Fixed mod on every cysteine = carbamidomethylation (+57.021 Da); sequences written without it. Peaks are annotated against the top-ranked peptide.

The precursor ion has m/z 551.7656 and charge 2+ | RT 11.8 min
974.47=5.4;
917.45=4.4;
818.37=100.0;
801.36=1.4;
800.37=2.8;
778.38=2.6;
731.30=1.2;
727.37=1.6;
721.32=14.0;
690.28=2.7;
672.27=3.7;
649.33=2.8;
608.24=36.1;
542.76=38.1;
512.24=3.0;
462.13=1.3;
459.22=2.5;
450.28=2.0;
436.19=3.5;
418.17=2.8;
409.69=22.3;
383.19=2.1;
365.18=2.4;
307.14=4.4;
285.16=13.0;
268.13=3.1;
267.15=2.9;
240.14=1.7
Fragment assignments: 267.15 -> b3-18, 268.13 -> b3-17, 285.16 -> b3, 307.14 -> y2, 365.18 -> b4-17, 383.19 -> PIGD internal, 409.69 -> y7^2, 418.17 -> y3-18, 436.19 -> y3, 459.22 -> y8^2, 462.13 -> GDEC internal, 512.24 -> PIGDE internal, 542.76 -> precursor-18^2, 608.24 -> y5, 649.33 -> b7-18, 672.27 -> PIGDEC internal, 721.32 -> y6, 778.38 -> b8-18, 800.37 -> y7-18, 801.36 -> y7-17, 818.37 -> y7, 917.45 -> y8, 974.47 -> y9
Rank 1: QGVPIGDECK (0.99)
Modifications: only the fixed ones
Molecular formula: C45H75N13O17S
Precursor error: +3.8 ppm
Explained intensity: 97%
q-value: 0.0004

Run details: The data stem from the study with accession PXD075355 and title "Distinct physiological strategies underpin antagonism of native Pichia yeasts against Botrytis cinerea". The study covers Pichia kudriavzevii and Pichia kluyveri. Recorded for this sample: material: cells from culture; treatment: mono-culture. Enzyme used for proteolysis: trypsin. Data acquired on timsTOF Pro.